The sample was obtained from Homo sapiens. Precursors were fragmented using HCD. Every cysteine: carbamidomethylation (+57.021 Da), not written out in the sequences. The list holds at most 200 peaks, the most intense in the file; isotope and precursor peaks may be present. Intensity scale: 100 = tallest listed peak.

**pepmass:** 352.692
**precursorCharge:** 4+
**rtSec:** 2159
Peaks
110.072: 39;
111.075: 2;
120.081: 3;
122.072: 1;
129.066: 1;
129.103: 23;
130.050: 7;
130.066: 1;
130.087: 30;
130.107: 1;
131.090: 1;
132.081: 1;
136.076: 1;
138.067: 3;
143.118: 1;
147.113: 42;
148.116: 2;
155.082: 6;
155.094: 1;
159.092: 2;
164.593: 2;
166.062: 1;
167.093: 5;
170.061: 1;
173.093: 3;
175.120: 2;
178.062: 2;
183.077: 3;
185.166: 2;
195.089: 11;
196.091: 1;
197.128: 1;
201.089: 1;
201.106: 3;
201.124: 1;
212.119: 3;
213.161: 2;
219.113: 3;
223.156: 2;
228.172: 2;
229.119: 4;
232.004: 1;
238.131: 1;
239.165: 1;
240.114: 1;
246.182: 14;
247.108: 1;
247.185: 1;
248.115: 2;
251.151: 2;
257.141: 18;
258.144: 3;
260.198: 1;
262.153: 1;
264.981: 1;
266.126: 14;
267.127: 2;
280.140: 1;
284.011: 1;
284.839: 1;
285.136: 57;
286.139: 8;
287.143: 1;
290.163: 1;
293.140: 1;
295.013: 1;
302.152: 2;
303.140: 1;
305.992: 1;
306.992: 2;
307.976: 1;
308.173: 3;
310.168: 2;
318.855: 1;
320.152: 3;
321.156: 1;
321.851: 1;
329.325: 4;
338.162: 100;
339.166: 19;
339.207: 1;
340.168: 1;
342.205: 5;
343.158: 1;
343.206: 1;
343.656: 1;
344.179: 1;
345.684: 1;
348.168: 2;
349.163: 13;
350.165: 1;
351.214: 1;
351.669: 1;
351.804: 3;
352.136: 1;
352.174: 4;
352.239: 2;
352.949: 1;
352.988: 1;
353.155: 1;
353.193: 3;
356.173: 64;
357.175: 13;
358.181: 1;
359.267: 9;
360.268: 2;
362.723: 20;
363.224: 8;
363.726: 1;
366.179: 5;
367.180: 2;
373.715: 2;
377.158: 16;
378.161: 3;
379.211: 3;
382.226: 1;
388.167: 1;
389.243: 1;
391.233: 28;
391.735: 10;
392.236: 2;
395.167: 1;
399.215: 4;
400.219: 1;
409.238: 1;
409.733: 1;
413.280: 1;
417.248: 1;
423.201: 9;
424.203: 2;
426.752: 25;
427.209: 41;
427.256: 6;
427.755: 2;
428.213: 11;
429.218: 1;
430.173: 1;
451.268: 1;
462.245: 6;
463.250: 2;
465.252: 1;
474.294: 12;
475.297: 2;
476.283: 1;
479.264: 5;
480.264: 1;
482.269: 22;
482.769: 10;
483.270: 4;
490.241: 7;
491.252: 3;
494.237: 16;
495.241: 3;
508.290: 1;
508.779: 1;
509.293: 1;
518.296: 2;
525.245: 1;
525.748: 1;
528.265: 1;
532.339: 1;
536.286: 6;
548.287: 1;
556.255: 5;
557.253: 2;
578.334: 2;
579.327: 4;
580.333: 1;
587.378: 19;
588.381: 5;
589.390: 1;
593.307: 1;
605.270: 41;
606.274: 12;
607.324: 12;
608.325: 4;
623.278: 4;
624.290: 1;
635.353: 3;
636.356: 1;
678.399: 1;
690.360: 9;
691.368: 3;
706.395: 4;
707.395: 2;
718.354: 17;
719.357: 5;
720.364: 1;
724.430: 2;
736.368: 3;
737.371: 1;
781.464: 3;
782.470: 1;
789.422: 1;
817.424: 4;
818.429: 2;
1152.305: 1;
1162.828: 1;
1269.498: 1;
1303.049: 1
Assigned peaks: immonium H at 110.072; immonium H M+1 at 111.075; immonium F at 120.081; internal-AG at 129.066; y1-H2O+ at 129.103; y1-NH3+ at 130.087; y1-NH3+ M+1 at 131.090; y1+ at 147.113; y1+ M+1 at 148.116; internal-GH-CO at 167.093; internal-AE-CO at 173.093; internal-AE-H2O at 183.077; internal-IV-CO at 185.166; internal-GH at 195.089; internal-GH M+1 at 196.091; internal-AE at 201.089; internal-ID-CO at 201.124; internal-IV at 213.161; internal-FA at 219.113; internal-HI-CO at 223.156; y2-H2O+ at 228.172; internal-ID at 229.119; y2+ at 246.182; y2+ M+1 at 247.185; internal-HI at 251.151; a2+ at 257.141; a2+ M+1 at 258.144; internal-AGH at 266.126; internal-AGH M+1 at 267.127; y8+++ at 284.839; b2+ at 285.136; b2+ M+1 at 286.139; b2+ M+2 at 287.143; internal-GHI at 308.173; b3-H2O+ at 338.162; b3-H2O+ M+1 at 339.166; b3-H2O+ M+2 at 340.168; internal-IDI at 342.205; internal-IDI M+1 at 343.206; b3+ at 356.173; b3+ M+1 at 357.175; b3+ M+2 at 358.181; y3+ at 359.267; y3+ M+1 at 360.268; y6++ at 362.723; y6++ M+1 at 363.224; y6++ M+2 at 363.726; internal-HID at 366.179; internal-HID M+1 at 367.180; internal-AGHI at 379.211; y7-H2O++ at 382.226; y7++ at 391.233; y7++ M+1 at 391.735; y7++ M+2 at 392.236; internal-EAGH at 395.167; a4+ at 399.215; a4+ M+1 at 400.219; internal-GHID at 423.201; internal-GHID M+1 at 424.203; y8++ at 426.752; b4+ at 427.209; y8++ M+1 at 427.256; y8++ M+2 at 427.755; b4+ M+1 at 428.213; b4+ M+2 at 429.218; y4+ at 474.294; y4+ M+1 at 475.297; internal-HIDI at 479.264; internal-HIDI M+1 at 480.264; y9-H2O++ at 482.269; y9-H2O++ M+1 at 482.769; y9-H2O++ M+2 at 483.270; b10++ at 525.245; b10++ M+1 at 525.748; b5+ at 556.255; b5+ M+1 at 557.253; y5+ at 587.378; y5+ M+1 at 588.381; y7+ at 781.464; y7+ M+1 at 782.470
Candidate: HFAAEAGHIDIVK
Estimated probability: 0.99
Chemical formula: C64H98N18O18
Calculated mass: 1406.7306 Da
Backbone bonds with an ion: 11 of 12
Species: Homo sapiens